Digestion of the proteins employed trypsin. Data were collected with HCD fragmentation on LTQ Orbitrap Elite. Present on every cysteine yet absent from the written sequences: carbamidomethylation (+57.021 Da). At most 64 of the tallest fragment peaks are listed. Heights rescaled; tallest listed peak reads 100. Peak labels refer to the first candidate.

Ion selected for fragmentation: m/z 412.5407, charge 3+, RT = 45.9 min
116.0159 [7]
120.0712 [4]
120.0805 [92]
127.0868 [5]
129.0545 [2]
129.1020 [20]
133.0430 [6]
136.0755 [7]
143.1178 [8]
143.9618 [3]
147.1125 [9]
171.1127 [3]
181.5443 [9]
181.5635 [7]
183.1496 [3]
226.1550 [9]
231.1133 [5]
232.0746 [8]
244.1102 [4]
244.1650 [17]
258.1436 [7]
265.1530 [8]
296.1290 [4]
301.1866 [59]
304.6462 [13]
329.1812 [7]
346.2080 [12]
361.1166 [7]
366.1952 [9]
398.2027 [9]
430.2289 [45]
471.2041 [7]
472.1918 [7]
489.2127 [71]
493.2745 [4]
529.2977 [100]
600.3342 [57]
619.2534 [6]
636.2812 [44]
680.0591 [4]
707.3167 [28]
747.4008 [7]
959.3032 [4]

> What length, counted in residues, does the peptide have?
11 residues in total.

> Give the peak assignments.
120.0805	Imm-F
129.1020	y1-H2O
133.0430	Imm-C(cam)
143.1178	internal AV-CO
147.1125	y1
171.1127	internal AV
226.1550	y2-H2O
232.0746	internal AC
244.1650	y2
258.1436	b2
265.1530	y5^2+
301.1866	y3
329.1812	b3
361.1166	internal EAC
430.2289	y4
471.2041	b4-H2O
489.2127	b4
529.2977	y5
600.3342	y6
619.2534	b5-NH3
636.2812	b5
707.3167	b6
747.4008	y7

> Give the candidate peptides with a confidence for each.
- KEACFAVEGPK	99%

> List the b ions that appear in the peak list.
b2, b3, b4, b5 and b6.

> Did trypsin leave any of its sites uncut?
Yes, 1; the enzyme did not cut after K1.

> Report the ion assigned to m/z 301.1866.
Ion y3 is the peak at m/z 301.1866: the last 3 residues (GPK), charge 1+.

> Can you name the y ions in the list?
y1, y2, y3, y4, y5, y6 and y7.